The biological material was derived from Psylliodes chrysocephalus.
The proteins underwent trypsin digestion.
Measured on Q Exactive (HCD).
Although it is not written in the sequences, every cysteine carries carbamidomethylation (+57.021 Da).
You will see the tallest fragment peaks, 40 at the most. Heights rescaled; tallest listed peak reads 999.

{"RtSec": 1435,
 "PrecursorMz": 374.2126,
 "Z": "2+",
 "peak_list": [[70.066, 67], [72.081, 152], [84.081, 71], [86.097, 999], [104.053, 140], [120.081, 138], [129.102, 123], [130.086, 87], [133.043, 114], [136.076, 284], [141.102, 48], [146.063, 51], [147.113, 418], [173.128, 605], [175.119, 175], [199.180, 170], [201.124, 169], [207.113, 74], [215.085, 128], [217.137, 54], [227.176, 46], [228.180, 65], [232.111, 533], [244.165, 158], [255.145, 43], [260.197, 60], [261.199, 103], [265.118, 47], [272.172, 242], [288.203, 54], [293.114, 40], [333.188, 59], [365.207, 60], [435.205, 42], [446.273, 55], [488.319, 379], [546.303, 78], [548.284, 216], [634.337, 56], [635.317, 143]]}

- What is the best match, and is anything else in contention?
  LGMLSAR, probability 0.95

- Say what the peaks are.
  86.097: L/I immonium, 104.053: M immonium, 175.119: y1, 333.188: y3, 365.207: p-H2O++, 446.273: y4, 634.337: y6